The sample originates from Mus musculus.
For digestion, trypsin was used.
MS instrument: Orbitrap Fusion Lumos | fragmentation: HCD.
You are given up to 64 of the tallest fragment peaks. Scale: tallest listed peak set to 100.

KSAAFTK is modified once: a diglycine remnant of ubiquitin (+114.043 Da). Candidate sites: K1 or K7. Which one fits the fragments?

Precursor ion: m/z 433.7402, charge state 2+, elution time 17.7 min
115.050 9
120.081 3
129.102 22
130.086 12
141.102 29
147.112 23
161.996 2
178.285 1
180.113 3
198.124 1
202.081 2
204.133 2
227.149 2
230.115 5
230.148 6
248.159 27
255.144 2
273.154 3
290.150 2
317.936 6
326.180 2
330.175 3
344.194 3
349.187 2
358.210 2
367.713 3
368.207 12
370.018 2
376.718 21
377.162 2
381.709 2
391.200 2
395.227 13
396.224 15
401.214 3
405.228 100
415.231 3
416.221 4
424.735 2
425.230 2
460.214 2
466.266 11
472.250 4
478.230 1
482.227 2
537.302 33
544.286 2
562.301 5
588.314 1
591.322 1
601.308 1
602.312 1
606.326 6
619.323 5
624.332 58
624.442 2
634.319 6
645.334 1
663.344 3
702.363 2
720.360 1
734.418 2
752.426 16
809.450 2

Site assignment: K1 (K(gg)SAAFTK). The fragment evidence, y2 at 248.159, y5 at 537.302 and y6 at 624.332, agrees with K1 but not with K7.

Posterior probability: 0.99
Assignments: imm. F at 120.081; y1-H2O at 129.102; y1-NH3 at 130.086; y1 at 147.112; int(SAA) at 230.115; y2-H2O at 230.148; y2 at 248.159; int(AAF) at 290.150; b2 at 330.175; y3 at 395.227; b3 at 401.214; prec-H2O 2+ at 424.735; prec-NH3 2+ at 425.230; y4 at 466.266; b4 at 472.250; y5 at 537.302; a5 at 591.322; b5-H2O at 601.308; y6-H2O at 606.326; b5 at 619.323; y6 at 624.332; b6-H2O at 702.363; b6 at 720.360